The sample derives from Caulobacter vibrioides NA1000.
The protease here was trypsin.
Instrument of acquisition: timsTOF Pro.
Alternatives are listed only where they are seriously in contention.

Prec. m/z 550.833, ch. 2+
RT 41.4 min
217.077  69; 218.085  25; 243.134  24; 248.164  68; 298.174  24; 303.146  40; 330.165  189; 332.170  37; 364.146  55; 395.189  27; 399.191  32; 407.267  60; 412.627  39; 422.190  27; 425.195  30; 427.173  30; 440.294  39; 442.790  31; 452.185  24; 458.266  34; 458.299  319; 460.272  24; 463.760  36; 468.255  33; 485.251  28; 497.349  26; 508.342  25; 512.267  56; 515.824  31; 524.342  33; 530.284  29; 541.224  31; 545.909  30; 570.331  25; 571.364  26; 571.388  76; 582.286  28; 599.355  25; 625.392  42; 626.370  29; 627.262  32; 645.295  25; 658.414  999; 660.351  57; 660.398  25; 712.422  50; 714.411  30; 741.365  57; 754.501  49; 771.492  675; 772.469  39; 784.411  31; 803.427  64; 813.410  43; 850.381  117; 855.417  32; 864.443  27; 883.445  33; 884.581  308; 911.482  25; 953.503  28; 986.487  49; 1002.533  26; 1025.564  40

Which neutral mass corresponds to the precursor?
The value is 1099.651 Da, the product of (m/z − 1.00728) and 2.

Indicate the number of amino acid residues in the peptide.
It contains 10 residues.

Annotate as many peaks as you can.
248.164 (y2 +TK); 458.299 (y4 +PL); 571.388 (y5 +L); 658.414 (y6 +S); 771.492 (y7 +I); 884.581 (y8 +I); 442.790 (y8(2+)); 330.165 (b3 +SEI); 530.284 (b5 +IS); 440.294 (y4-18); 512.267 (b5-18); 243.134 (int EI); 298.174 (int SLP)

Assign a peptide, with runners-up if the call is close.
{"SEIISLPLTK": "99%"}